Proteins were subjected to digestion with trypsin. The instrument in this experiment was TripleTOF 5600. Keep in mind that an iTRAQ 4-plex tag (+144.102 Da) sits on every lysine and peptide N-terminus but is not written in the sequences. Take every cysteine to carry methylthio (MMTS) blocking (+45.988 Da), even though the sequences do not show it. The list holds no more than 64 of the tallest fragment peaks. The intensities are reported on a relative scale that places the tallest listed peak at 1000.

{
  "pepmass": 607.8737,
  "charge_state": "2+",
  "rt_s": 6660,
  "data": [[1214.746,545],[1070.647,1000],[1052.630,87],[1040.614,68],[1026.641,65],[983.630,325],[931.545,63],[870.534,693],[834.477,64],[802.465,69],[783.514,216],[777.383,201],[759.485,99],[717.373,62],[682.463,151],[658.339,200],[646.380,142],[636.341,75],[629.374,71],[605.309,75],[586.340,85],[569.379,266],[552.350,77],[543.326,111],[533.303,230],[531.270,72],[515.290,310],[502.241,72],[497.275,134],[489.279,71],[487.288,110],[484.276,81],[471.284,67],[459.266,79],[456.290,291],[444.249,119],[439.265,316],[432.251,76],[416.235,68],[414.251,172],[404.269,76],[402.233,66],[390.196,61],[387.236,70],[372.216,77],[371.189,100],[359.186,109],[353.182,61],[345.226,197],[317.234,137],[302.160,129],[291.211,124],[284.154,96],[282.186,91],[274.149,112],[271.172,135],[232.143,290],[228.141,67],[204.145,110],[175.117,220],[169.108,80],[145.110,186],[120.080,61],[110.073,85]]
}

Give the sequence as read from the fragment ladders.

The uncharged mass of the precursor at m/z 607.8737 (2+) is 1213.733 Da.

The y series is read from the C-terminus and starts from water plus a proton (19.018):
y1 175.117: +156.099 = R
y? 456.290: +281.173 = a stretch that the mass alone does not identify
y? 569.379: +113.089 = L/I
y? 682.463: +113.084 = L/I
y? 783.514: +101.051 = T
y? 870.534: +87.020 = S
y? 983.630: +113.096 = L/I
What is left from the last y ion to MH+: 231.11 = S with the terminal +144.10

b ions in order from the N-terminus, measured from a proton (1.007):
b1 232.143: +231.136 = S with the terminal +144.10
b2 345.226: +113.083 = L/I
b3 432.251: +87.025 = S
b4 533.303: +101.052 = T
b5 646.380: +113.077 = L/I

Result: SLSTLL[gap 281.173]R, incomplete where a mass is shown. L is written for L/I.

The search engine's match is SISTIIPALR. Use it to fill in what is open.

PAL weighs 281.174, for the gap of 281.173.
Its calculated mass is 1213.752 Da, and the precursor gives 1213.733.

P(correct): 0.99
Identified fragments: 870.534 y8 | 983.630 y9 | 439.265 y4-NH3 | 515.290 b4-H2O | 456.290 y4 | 232.143 b1 | 569.379 y5 | 533.303 b4 | 175.117 y1 | 783.514 y7 | 345.226 b2 | 145.110 whole tag | 414.251 b3-H2O | 682.463 y6 | 646.380 b5 | 317.234 a2 | 271.172 y2-NH3 | 204.145 a1 | 759.485 b6 | 552.350 y5-NH3 | 432.251 b3 | 404.269 a3